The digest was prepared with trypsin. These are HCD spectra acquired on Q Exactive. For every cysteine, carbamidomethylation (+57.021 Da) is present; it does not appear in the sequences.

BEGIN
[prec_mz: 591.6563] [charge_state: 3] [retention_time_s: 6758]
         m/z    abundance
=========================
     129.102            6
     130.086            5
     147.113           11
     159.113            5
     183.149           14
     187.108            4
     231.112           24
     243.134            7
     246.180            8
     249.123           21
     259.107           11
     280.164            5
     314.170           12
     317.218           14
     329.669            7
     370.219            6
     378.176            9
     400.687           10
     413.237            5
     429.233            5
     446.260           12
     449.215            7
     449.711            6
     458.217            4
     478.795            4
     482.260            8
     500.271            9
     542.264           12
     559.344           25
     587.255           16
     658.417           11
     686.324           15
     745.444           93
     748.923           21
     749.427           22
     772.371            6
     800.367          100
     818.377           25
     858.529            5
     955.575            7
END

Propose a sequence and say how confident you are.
{"EFGDRVNPLSVLEAVK": 0.99}

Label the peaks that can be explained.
{"800.367": "b7-18", "745.444": "y7", "818.377": "b7", "559.344": "y5", "749.427": "y14(2+)+i", "748.923": "y14(2+)", "249.123": "a2", "587.255": "b5-18", "686.324": "b6-18", "317.218": "y3", "314.170": "internal LEA", "446.260": "y4", "658.417": "y6", "259.107": "b2-18", "147.113": "y1", "400.687": "b7-18(2+)", "246.180": "y2", "449.215": "b8-18(2+)", "243.134": "internal LE", "955.575": "y9", "129.102": "y1-18", "370.219": "internal RVN", "858.529": "y8", "159.113": "y3(2+)", "429.233": "y4-17", "130.086": "y1-17", "413.237": "internal VLEA", "458.217": "b8(2+)", "187.108": "internal SV"}

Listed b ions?
b7 and b8.